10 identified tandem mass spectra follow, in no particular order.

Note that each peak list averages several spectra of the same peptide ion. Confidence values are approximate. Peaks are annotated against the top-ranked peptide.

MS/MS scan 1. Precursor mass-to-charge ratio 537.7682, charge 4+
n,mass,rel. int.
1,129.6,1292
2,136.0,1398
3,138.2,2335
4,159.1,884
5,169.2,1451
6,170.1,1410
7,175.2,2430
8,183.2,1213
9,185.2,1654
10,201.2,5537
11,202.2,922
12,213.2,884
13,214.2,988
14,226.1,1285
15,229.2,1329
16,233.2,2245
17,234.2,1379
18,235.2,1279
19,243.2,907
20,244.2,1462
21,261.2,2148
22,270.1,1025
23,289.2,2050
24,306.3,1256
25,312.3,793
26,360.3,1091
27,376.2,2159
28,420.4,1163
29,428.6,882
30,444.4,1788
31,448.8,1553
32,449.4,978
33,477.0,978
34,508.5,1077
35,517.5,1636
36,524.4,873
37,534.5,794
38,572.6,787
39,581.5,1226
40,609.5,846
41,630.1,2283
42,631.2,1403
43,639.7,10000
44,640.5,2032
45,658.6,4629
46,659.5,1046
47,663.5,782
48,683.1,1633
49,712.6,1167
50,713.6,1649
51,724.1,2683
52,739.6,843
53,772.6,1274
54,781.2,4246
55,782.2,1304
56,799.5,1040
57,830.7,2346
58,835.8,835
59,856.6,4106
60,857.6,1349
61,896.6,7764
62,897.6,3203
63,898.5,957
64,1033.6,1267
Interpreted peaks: 175.2 (y1 +R) | 444.4 (y4 +GVL) | 712.6 (y6 +MH) | 799.5 (y7 +S) | 896.6 (y8 +P) | 1033.6 (y9 +H) | 517.5 (y9 2+) | 630.1 (y11 2+ +PQ) | 658.6 (y12 2+ +G) | 724.1 (y13 2+ +M) | 781.2 (y14 2+ +N) | 830.7 (y15 2+ +V) | 229.2 (b2 +DL) | 376.2 (b3 +M(+15.99)) | 572.6 (y10-H2O 2+) | 201.2 (a2) | 581.5 (y5 or y10 2+) | 897.6 (y8 13C)
First choice: DLM(+15.99)IVNMGPQHPSMHGVLR (prob. 90%); else DLMIVNM(+15.99)GPQHPSMHGVLR (prob. 5%)
Explained intensity: 41%

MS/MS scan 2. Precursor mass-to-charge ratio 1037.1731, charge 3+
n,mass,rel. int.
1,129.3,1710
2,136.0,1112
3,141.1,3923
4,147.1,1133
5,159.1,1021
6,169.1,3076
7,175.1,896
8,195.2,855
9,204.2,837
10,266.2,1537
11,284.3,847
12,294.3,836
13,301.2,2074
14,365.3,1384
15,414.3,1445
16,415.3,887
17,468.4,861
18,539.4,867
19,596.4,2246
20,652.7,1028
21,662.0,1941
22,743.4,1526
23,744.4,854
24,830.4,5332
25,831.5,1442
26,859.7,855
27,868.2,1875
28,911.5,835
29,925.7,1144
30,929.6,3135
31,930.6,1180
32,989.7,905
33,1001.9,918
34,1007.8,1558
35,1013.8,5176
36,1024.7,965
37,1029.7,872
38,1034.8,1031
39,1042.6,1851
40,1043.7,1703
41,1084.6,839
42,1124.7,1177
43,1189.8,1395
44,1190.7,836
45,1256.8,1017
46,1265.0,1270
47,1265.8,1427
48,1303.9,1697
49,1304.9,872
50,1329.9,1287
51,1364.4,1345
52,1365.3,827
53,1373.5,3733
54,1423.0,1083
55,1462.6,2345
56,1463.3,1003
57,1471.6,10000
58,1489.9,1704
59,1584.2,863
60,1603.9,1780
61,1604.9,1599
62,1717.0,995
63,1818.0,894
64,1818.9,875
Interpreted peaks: 175.1 (y1 +R) | 539.4 (y5) | 596.4 (y6 +G) | 743.4 (y7 +F) | 830.4 (y8 +S) | 929.6 (y9 +V) | 1042.6 (y10 +L) | 1189.8 (y11 +F) | 1303.9 (y12 +N) | 1489.9 (y14 +GE) | 1603.9 (y15 +N) | 1717.0 (y16 +I) | 1818.0 (y17 +T) | 1265.0 (y24 2+) | 1329.9 (y25 2+ +E) | 1373.5 (y26 2+ +S) | 1423.0 (y27 2+ +V) | 1471.6 (y28 2+ +P) | 1013.8 (y29 3+ +P) | 169.1 (b2 +AP) | 266.2 (b3 +P) | 365.3 (b4 +V) | 925.7 (b10) | 1024.7 (b11 +V) | 301.2 (y3-H2O) | 911.5 (y9-H2O) | 1364.4 (y26-H2O 2+) | 141.1 (a2) | 652.7 (y18 3+ or y12 2+) | 1034.8 (b20 2+ or y19-H2O 2+) | 136.0 (Y immonium) | 744.4 (y7 13C) | 831.5 (y8 13C) | 930.6 (y9 13C) | 1190.7 (y11 13C) | 1304.9 (y12 13C) | 1604.9 (y15 13C) | 1818.9 (y17 13C)
First choice: APPVSEGSSLVMHTINGENFLVSFGGYSGR (prob. 99%)
Explained intensity: 71%

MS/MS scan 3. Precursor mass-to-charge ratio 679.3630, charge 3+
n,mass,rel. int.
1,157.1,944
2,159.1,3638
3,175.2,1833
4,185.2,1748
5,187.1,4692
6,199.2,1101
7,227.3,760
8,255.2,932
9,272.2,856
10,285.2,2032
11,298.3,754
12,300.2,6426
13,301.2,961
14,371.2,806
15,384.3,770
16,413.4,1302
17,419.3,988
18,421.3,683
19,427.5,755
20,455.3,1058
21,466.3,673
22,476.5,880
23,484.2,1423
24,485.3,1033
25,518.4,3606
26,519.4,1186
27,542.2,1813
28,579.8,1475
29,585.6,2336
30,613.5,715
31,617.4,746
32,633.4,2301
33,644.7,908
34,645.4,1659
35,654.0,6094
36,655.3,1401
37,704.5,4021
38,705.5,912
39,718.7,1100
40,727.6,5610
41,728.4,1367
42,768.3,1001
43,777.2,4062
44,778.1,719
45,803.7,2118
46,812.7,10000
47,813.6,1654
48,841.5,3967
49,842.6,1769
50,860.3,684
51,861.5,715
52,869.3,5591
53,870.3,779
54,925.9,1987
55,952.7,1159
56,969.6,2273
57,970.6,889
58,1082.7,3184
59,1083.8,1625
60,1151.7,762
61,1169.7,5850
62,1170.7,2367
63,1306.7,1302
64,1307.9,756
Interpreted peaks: 175.2 (y1 +R) | 419.3 (y3 +LM) | 518.4 (y4 +V) | 633.4 (y5 +D) | 704.5 (y6 +A) | 841.5 (y7 +H) | 421.3 (y7 2+) | 969.6 (y8 +Q) | 1082.7 (y9 +L) | 1169.7 (y10 +S) | 585.6 (y10 2+) | 1306.7 (y11 +H) | 654.0 (y11 2+) | 727.6 (y12 2+ +F) | 777.2 (y13 2+ +V) | 812.7 (y14 2+ +A) | 869.3 (y15 2+ +L) | 579.8 (y15 3+) | 925.9 (y16 2+ +L) | 617.4 (y16 3+) | 187.1 (b2 +DA) | 300.2 (b3 +L) | 413.4 (b4 +L) | 484.2 (b5 +A) | 1151.7 (y10-H2O) | 803.7 (y14-H2O 2+) | 860.3 (y15-H2O 2+) | 466.3 (b5-H2O) | 159.1 (a2) | 272.2 (a3) | 542.2 (y9 2+ or y14 3+) | 519.4 (y4 13C) | 705.5 (y6 13C) | 842.6 (y7 13C) | 970.6 (y8 13C) | 1083.8 (y9 13C) | 1170.7 (y10 13C) | 1307.9 (y11 13C)
First choice: DALLAVFHSLQHADVLMR (prob. 99%)
Explained intensity: 79%

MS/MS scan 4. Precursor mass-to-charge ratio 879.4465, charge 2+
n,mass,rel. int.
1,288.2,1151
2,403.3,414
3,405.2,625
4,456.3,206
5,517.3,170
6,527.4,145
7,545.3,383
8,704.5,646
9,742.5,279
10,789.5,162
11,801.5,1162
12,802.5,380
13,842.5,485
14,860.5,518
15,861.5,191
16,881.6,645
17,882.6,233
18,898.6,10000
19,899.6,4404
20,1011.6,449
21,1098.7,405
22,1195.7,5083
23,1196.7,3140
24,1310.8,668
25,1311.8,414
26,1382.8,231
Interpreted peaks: 704.5 (y6) | 801.5 (y7 +P) | 898.6 (y8 +P) | 1011.6 (y9 +L) | 1098.7 (y10 +S) | 1195.7 (y11 +P) | 1310.8 (y12 +D) | 860.5 (b9) | 405.2 (y3-H2O) | 881.6 (y8-NH3) | 288.2 (b3-H2O) | 545.3 (b6-H2O) | 842.5 (b9-H2O) | 802.5 (y7 13C) | 861.5 (b9 13C) | 882.6 (y8-NH3 13C) | 899.6 (y8 13C) | 1196.7 (y11 13C) | 1311.8 (y12 13C)
First choice: ASFAADPSLPPPPSTFR (prob. 90%)
Explained intensity: 95%

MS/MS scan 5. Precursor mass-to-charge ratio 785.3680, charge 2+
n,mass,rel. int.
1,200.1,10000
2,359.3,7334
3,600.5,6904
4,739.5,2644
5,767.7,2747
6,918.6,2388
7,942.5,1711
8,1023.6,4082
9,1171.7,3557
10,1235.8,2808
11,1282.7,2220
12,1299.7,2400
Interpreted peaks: 600.5 (y5) | 1023.6 (y8 +M(+15.99)YL) | 1299.7 (y10 +EM(+15.99)) | 200.1 (b3 +AAG) | 1282.7 (y10-NH3) | 942.5 (a9)
First choice: AAGAEM(+15.99)M(+15.99)YLLEPNK (prob. 90%)
Explained intensity: 56%

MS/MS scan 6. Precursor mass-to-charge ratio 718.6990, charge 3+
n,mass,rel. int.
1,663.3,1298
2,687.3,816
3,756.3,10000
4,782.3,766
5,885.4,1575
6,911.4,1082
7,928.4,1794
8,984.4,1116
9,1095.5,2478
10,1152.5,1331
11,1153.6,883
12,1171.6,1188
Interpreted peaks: 756.3 (y7) | 885.4 (y8 +E) | 984.4 (y9 +V) | 687.3 (b6) | 928.4 (b8 +LQ) | 1095.5 (y10-H2O) | 782.3 (b7-H2O) | 911.4 (b8-NH3) | 1152.5 (b10-H2O) | 1153.6 (b10-H2O 13C)
First choice: ELYGSHLQLEVEPAVQDAR (prob. 90%)
Explained intensity: 90%

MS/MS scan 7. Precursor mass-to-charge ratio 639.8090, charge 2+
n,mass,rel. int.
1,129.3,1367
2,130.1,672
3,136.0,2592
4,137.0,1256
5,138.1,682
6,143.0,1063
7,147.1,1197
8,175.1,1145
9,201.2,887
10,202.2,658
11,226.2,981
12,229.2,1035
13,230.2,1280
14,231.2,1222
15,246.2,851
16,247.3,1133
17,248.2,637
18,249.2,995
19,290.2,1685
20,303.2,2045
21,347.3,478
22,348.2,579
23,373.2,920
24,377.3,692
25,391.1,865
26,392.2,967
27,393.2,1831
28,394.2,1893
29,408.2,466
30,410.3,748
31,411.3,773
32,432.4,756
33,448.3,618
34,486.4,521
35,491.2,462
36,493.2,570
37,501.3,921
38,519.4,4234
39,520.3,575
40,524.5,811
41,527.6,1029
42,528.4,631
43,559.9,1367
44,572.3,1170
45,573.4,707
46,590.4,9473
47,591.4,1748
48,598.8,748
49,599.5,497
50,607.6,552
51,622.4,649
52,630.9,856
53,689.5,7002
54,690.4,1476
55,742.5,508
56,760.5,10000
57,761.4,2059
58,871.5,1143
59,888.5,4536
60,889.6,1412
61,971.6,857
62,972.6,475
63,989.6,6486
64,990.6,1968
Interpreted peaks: 175.1 (y1 +R) | 303.2 (y2 +Q) | 432.4 (y3 +E) | 519.4 (y4 +S) | 689.5 (y6 +VA) | 760.5 (y7 +A) | 888.5 (y8 +Q) | 989.6 (y9 +T) | 143.0 (b2 +AA) | 290.2 (b3 +M(+15.99)) | 391.1 (b4 +T) | 871.5 (y8-NH3) | 971.6 (y9-H2O) | 486.4 (y9-H2O 2+) | 373.2 (b4-H2O) | 501.3 (b5-H2O or y4-H2O) | 572.3 (b6-H2O or y5-H2O) | 590.4 (y5 or b6) | 630.9 (p-H2O 2+) | 520.3 (y4 13C) | 690.4 (y6 13C) | 761.4 (y7 13C) | 889.6 (y8 13C) | 990.6 (y9 13C)
First choice: AAM(+15.99)TQAVASEQR (prob. 99%)
Explained intensity: 63%

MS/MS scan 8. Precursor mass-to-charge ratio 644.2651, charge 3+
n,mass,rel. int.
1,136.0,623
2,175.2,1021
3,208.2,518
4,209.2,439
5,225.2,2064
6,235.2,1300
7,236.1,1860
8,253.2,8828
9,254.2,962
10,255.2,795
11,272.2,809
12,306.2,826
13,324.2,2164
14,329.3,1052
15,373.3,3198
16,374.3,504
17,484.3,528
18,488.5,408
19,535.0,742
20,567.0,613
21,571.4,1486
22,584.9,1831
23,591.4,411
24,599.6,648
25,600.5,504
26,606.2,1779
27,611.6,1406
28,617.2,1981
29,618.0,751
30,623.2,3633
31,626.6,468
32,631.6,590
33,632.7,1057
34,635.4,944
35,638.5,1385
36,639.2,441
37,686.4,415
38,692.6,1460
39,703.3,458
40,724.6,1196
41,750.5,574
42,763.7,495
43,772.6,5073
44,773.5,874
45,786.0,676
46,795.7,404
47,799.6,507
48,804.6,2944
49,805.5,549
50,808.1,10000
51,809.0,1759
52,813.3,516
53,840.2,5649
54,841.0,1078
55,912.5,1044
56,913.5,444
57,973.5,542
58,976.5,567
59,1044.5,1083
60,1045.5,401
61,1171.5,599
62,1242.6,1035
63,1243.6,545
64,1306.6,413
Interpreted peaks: 175.2 (y1 +R) | 272.2 (y2 +P) | 373.3 (y3 +T) | 488.5 (y4 +D) | 635.4 (y5 +M(+15.99)) | 750.5 (y6 +D) | 976.5 (y8 +PE) | 567.0 (y9 2+ +R) | 631.6 (y10 2+ +E) | 724.6 (y11 2+ +W) | 804.6 (y12 2+ +C(+57.02)) | 840.2 (y13 2+ +A) | 606.2 (y14 3+ +H) | 253.2 (b2 +DH) | 324.2 (b3 +A) | 484.3 (b4 +C(+57.02)) | 591.4 (b9 2+) | 235.2 (b2-H2O) | 306.2 (b3-H2O) | 225.2 (a2) | 638.5 (p-H2O 3+) | 374.3 (y3 13C)
First choice: DHAC(+57.02)WERPEDM(+15.99)DTPR (prob. 99%)
Explained intensity: 43%

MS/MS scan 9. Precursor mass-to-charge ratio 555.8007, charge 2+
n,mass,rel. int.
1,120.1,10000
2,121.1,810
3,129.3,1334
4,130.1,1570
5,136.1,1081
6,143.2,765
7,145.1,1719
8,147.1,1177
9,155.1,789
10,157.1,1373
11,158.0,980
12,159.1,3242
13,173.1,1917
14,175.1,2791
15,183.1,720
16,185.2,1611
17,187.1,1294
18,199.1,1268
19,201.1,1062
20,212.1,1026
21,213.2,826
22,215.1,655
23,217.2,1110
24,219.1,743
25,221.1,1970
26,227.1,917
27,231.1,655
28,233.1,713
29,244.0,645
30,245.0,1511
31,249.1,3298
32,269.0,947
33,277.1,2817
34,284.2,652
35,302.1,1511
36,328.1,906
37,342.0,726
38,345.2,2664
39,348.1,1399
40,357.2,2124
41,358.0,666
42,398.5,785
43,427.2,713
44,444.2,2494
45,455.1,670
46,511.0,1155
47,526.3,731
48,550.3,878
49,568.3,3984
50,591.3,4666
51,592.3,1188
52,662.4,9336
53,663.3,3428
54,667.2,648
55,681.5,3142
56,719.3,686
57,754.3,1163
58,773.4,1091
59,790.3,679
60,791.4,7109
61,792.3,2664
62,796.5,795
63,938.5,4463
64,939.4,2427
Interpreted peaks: 175.1 (y1 +R) | 345.2 (y3 +GI) | 444.2 (y4 +V) | 591.3 (y5 +F) | 662.4 (y6 +A) | 791.4 (y7 +E) | 938.5 (y8 +F) | 173.1 (b2 +AT) | 667.2 (b6) | 157.1 (y1-H2O) | 427.2 (y4-NH3) | 773.4 (y7-H2O) | 155.1 (b2-H2O) | 302.1 (b3-H2O) | 145.1 (a2) | 120.1 (F immonium) | 592.3 (y5 13C) | 663.3 (y6 13C) | 792.3 (y7 13C) | 939.4 (y8 13C)
First choice: ATFEAFVGIR (prob. 99%)
Explained intensity: 53%

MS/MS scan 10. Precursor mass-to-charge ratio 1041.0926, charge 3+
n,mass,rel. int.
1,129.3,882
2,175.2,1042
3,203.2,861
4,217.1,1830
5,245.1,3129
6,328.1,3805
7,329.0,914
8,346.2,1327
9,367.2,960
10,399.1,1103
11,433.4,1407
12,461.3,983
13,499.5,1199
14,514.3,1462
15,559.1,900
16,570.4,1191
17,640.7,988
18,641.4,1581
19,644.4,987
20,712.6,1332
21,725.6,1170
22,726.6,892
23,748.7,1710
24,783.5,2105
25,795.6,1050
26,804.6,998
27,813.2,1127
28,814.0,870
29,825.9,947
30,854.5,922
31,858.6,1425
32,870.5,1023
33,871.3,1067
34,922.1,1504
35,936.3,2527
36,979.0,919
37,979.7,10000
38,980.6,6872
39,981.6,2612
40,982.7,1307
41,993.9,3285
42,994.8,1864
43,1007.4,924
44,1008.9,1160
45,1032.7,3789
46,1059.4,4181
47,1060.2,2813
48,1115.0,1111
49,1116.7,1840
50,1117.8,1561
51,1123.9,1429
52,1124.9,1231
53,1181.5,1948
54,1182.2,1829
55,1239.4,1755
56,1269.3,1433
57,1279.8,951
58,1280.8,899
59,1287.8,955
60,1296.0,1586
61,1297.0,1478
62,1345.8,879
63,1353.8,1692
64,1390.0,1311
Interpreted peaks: 175.2 (y1 +R) | 570.4 (y6) | 641.4 (y7 +A) | 712.6 (y8 +A) | 783.5 (y9 +A) | 979.7 (y11 +PV) | 1116.7 (y12 +H) | 559.1 (y12 2+) | 1279.8 (y13 +Y) | 748.7 (y15 2+ +TD) | 813.2 (y16 2+ +E) | 870.5 (y17 2+ +D) | 936.3 (y18 2+ +M) | 993.9 (y19 2+ +D) | 1059.4 (y20 2+ +M) | 1123.9 (y21 2+ +E) | 245.1 (b2 +DE) | 346.2 (b3 +T) | 922.1 (b16 2+) | 328.1 (b3-H2O) | 399.1 (b4-H2O) | 217.1 (a2) | 499.5 (y5 or y15 3+) | 980.6 (y11 13C) | 1117.8 (y12 13C) | 1280.8 (y13 13C)
First choice: DETADNDDEMDMDETDYHPVAAAAAGPVR (prob. 99%)
Explained intensity: 54%

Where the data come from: Species sampled: Zea mays. The data were collected using HCD fragmentation. Fragment tolerance: 0.5 m/z.